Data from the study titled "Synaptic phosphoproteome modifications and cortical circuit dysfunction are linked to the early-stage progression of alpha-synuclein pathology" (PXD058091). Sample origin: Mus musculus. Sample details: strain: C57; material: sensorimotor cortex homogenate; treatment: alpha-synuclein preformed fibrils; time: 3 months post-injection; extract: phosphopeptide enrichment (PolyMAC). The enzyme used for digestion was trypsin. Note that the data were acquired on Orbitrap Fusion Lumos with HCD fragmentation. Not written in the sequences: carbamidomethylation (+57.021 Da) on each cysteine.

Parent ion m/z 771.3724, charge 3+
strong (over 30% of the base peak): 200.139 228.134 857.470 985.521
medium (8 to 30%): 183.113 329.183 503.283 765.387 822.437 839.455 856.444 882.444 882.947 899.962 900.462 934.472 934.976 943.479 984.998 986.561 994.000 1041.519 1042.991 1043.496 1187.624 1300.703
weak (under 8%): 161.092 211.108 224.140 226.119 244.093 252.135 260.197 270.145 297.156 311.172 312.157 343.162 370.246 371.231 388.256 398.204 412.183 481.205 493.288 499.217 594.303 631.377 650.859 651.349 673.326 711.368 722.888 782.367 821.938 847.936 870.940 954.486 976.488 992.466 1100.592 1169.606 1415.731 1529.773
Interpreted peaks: {"a2": 200.139, "b2-NH3": 211.108, "b2": 228.134, "internal DQ": 244.093, "y2": 260.197, "b3-H2O": 311.172, "b3-NH3": 312.157, "b3": 329.183, "internal LND": 343.162, "y3-H2O": 370.246, "y3-NH3": 371.231, "y3": 388.256, "b4-H2O": 398.204, "y8^2": 493.288, "y4": 503.283, "y5": 631.377, "y11^2": 650.859, "internal PEKDQL": 711.368, "y13^2": 765.387, "y14^2": 821.938, "y14^2 iso1": 822.437, "y7-H2O": 839.455, "y7": 857.470, "y16-H3PO4^2": 899.962, "y16-H3PO4^2 iso1": 900.462, "y17-H3PO4^2": 943.479, "y17^2": 992.466, "y18-H3PO4^2": 994.000, "y18^2": 1042.991, "y18^2 iso1": 1043.496, "y9": 1100.592, "y10-H2O": 1169.606, "y10": 1187.624, "y11": 1300.703, "y12": 1415.731, "y13": 1529.773}
Proposed peptides:
  NLTSSS[Phospho]LNDISDKPEKDQLK	very likely, 90%
  NLTSS[Phospho]SLNDISDKPEKDQLK	long shot, 5%
Mods: phosphorylation on S6
Theoretical neutral mass: 2311.0945 Da
Error: +0.4 ppm
Intensity explained: 66%
Bond coverage: 14 of 19
Source protein: Electrogenic sodium bicarbonate cotransporter 1 (Slc4a4, O88343)
Species: Mus musculus
Order not shown by the fragments: N1-L2, S4-S6, P14-E15, L19-K20